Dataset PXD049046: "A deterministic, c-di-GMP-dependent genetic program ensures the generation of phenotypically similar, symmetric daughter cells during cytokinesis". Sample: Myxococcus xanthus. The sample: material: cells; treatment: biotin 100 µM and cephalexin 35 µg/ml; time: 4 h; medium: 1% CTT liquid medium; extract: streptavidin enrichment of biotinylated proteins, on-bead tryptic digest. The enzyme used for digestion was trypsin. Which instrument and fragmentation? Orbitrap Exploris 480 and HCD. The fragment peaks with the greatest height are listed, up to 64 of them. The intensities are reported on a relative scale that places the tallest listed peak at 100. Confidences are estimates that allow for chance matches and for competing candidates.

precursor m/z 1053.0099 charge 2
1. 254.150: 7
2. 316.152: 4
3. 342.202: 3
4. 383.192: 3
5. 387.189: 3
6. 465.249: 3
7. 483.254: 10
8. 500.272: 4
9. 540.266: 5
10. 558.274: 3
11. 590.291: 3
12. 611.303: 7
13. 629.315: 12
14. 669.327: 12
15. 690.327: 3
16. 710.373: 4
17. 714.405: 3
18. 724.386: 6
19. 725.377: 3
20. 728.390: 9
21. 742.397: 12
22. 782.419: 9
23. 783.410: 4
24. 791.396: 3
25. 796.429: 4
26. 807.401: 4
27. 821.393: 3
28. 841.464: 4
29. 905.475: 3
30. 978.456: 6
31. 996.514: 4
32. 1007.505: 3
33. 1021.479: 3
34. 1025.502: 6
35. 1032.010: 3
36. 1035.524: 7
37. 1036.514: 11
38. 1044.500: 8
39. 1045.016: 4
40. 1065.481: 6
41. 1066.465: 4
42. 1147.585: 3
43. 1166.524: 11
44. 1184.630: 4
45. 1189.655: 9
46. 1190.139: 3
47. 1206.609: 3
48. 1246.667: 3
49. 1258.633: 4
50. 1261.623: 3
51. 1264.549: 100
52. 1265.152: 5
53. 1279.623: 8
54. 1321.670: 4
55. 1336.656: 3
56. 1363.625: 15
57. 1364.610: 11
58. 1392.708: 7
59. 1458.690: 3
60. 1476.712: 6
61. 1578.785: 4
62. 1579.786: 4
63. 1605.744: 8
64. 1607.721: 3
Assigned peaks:
1264.549 → y11
1363.625 → y12
1476.712 → y13
1605.744 → y14
500.272 → b5
629.315 → b6
742.397 → b7
841.464 → b8
1458.690 → y13-H2O
254.150 → b3-H2O
383.192 → b4-H2O
611.303 → b6-H2O
724.386 → b7-H2O
714.405 → a7
1044.500 → p-NH3++
316.152 → int SEV
342.202 → int VEL
Hits:
- ALSEVELVPC[+57.0215]AEMALMDAR - 90%
Formula: C88H149N23O30S3 | Intensity explained: 47% | Backbone bonds with an ion: 4 of 18 | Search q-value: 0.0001 | Protein match: Uncharacterized protein (HNV28_07245, A0A7Y4MQ63) | Organism: Myxococcus xanthus | Order not fixed by the main ion series: A1-V5, P9-R19